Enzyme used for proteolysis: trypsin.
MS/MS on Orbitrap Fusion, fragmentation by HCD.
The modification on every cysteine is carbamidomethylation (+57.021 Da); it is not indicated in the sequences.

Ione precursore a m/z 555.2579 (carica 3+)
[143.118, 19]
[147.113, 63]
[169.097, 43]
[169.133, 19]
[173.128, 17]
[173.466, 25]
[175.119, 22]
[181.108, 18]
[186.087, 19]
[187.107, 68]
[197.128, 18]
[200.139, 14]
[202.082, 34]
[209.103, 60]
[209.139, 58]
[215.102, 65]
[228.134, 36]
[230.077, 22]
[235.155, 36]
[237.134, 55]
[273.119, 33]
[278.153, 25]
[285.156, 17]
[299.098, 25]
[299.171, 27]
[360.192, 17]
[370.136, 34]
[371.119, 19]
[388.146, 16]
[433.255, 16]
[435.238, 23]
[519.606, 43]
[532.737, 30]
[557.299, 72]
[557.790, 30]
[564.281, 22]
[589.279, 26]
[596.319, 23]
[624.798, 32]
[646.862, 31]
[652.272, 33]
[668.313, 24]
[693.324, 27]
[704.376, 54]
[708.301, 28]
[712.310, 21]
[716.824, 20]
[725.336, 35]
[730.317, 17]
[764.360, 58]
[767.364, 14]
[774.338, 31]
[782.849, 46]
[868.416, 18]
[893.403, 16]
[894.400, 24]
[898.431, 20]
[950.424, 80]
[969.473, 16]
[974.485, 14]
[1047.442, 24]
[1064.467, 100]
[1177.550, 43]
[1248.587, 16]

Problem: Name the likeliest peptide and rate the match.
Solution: VDNSALNGEAEECKK
Confidence: confident

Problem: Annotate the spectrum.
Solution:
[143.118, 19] unassigned
[147.113, 63] y1
[169.097, 43] unassigned
[169.133, 19] unassigned
[173.128, 17] unassigned
[173.466, 25] unassigned
[175.119, 22] unassigned
[181.108, 18] unassigned
[186.087, 19] unassigned
[187.107, 68] a2
[197.128, 18] unassigned
[200.139, 14] int LN-CO
[202.082, 34] int NS
[209.103, 60] unassigned
[209.139, 58] unassigned
[215.102, 65] b2
[228.134, 36] int LN
[230.077, 22] int DN
[235.155, 36] unassigned
[237.134, 55] unassigned
[273.119, 33] int NSA
[278.153, 25] unassigned
[285.156, 17] int LNG
[299.098, 25] unassigned
[299.171, 27] int ALN
[360.192, 17] unassigned
[370.136, 34] unassigned
[371.119, 19] unassigned
[388.146, 16] int DNSA
[433.255, 16] unassigned
[435.238, 23] y3
[519.606, 43] unassigned
[532.737, 30] y9^2
[557.299, 72] unassigned
[557.790, 30] unassigned
[564.281, 22] y4
[589.279, 26] y10^2
[596.319, 23] unassigned
[624.798, 32] y11^2
[646.862, 31] unassigned
[652.272, 33] unassigned
[668.313, 24] y12^2
[693.324, 27] y5
[704.376, 54] unassigned
[708.301, 28] unassigned
[712.310, 21] unassigned
[716.824, 20] y13-NH3^2
[725.336, 35] y13^2
[730.317, 17] unassigned
[764.360, 58] y6
[767.364, 14] unassigned
[774.338, 31] y14-NH3^2
[782.849, 46] y14^2
[868.416, 18] unassigned
[893.403, 16] y7
[894.400, 24] unassigned
[898.431, 20] unassigned
[950.424, 80] y8
[969.473, 16] unassigned
[974.485, 14] unassigned
[1047.442, 24] y9-NH3
[1064.467, 100] y9
[1177.550, 43] y10
[1248.587, 16] y11

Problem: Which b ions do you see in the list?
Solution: b2.